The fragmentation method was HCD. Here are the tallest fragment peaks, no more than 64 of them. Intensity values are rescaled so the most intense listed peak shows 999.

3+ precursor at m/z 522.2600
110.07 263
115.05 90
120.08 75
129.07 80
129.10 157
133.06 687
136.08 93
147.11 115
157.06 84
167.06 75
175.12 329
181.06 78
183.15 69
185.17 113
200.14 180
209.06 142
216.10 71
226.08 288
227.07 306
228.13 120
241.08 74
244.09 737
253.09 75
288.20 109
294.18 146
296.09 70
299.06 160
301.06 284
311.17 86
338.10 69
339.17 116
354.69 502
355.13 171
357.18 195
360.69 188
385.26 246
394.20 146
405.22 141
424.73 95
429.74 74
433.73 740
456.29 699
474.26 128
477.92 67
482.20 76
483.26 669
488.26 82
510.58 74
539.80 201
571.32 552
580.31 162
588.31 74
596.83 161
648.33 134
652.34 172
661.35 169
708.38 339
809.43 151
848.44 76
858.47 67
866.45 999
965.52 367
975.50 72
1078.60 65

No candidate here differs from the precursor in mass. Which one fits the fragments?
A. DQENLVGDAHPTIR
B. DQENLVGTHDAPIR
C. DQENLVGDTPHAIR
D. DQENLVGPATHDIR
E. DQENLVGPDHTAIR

B: DQENLVGTHDAPIR.

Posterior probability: 90%
Identified fragments: 866.45 is y8+ | 433.73 is y8++ | 244.09 is b2+ | 456.29 is y4+ | 483.26 is y9++ | 571.32 is y5+ | 354.69 is y6++ | 965.52 is y9+ | 708.38 is y6+ | 175.12 is y1+ | 227.07 is b2-NH3+ | 226.08 is b2-H2O+ | 110.07 is immonium H | 385.26 is y3+ | 539.80 is y10++ | 357.18 is ENL internal | 200.14 is NL-CO internal | 652.34 is y12-H2O++ | 355.13 is b3-H2O+ | 661.35 is y12++ | 596.83 is y11++ | 809.43 is y7+ | 405.22 is y7++ | 474.26 is y9-H2O++ | 228.13 is NL internal | 339.17 is ENL-H2O internal | 288.20 is y2+ | 424.73 is y8-H2O++ | 848.44 is y8-H2O+ | 253.09 is HD internal | 588.31 is y11-NH3++ | 216.10 is a2+ | 1078.60 is y10+